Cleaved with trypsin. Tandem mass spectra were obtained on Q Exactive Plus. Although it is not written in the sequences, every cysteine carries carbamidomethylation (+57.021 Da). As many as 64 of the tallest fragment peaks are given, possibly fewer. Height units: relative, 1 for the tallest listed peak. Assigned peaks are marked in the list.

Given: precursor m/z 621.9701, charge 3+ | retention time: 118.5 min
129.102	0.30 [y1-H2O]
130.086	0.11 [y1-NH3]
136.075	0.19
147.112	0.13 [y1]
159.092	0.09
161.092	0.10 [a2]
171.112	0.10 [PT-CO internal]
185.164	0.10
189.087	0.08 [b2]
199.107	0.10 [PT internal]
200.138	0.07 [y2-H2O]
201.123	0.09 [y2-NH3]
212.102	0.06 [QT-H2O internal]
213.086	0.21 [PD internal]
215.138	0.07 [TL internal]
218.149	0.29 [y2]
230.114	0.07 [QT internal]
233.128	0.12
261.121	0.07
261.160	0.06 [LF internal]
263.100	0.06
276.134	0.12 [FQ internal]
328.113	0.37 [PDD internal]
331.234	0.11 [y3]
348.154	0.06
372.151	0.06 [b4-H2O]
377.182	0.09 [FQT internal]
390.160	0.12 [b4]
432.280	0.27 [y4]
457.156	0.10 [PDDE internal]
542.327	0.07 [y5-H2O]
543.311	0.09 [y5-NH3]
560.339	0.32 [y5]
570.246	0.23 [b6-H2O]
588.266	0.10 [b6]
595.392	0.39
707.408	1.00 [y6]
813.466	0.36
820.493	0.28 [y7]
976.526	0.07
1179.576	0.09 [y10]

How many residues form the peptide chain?
Length: 17 residues.

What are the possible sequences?
1) TSNSPTPDDELFQTLAK (very high, 99%)

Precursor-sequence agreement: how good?
The m/z calculates to 621.9705, so the error is -0.7 ppm.

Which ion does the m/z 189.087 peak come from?
Peak m/z 189.087 -> b2: the first 2 residues (TS), charge 1+.